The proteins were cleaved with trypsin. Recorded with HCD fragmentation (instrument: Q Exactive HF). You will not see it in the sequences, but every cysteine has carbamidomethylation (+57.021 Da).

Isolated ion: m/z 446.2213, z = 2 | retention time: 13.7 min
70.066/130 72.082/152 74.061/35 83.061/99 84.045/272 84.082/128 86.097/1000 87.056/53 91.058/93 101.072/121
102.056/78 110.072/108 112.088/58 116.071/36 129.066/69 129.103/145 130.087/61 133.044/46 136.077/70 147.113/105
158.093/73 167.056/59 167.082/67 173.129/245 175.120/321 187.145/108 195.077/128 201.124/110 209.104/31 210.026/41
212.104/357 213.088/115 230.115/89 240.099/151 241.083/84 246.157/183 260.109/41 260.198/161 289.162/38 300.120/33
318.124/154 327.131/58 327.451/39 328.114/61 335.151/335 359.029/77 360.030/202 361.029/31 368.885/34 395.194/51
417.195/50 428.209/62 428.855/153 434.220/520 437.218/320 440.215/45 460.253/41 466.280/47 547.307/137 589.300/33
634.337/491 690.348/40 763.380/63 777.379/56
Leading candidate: QESLVCR
Confidence in the match: 0.99
Runners-up: nothing close
Molecular formula: C35H62N12O13S
Monoisotopic mass: 890.4280 Da
Precursor mass error: +0.1 ppm
Matched intensity: 60%
Backbone bonds with an ion: 6 of 6
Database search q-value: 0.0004
Residues the ladder does not order: none
Peak assignments: 86.097 (imm. L/I) | 434.220 (y_3) | 634.337 (y_5) | 335.151 (y_2) | 175.120 (y_1) | 437.218 (p-H2O(2+)) | 84.045 (imm. E-H2O) | 173.129 (SL-CO internal) | 318.124 (y_2-NH3) | 72.082 (imm. V) | 240.099 (b_2-H2O) | 547.307 (y_4) | 101.072 (a_1) | 201.124 (SL internal) | 230.115 (a_2) | 241.083 (b_2-NH3) | 102.056 (imm. E) | 158.093 (y_1-NH3) | 763.380 (y_6) | 328.114 (b_3-NH3) | 112.088 (imm. R-NH3) | 327.131 (b_3-H2O) | 417.195 (y_3-NH3) | 133.044 (imm. C(cam)) | 440.215 (b_4-H2O) | 260.109 (VC internal)